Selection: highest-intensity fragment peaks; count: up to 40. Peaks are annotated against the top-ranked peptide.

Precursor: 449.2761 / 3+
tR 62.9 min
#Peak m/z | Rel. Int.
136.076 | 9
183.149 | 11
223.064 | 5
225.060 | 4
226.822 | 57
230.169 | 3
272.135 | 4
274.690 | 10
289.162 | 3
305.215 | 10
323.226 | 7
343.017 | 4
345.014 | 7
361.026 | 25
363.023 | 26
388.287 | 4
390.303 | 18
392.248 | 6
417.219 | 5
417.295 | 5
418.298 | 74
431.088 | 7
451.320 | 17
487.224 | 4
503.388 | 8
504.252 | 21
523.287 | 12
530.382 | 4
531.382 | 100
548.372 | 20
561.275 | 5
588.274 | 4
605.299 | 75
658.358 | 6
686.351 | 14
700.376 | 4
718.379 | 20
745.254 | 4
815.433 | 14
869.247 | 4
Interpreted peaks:
289.162 y2
417.219 y3
504.252 y4
605.299 y5
718.379 y6
815.433 y7
418.298 b1
531.382 b2
272.135 y2-NH3
487.224 y4-NH3
588.274 y5-NH3
700.376 y6-H2O
390.303 a1
503.388 a2
305.215 tag ion
Candidate sequences:
  (tmtpro)-LIPITSQNR | 99%
Error: +1.1 ppm
Intensity explained: 57%
Cleavages seen: 7 of 8
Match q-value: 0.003

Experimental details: Digestion of the proteins employed trypsin. Acquisition instrument: Orbitrap Fusion Lumos.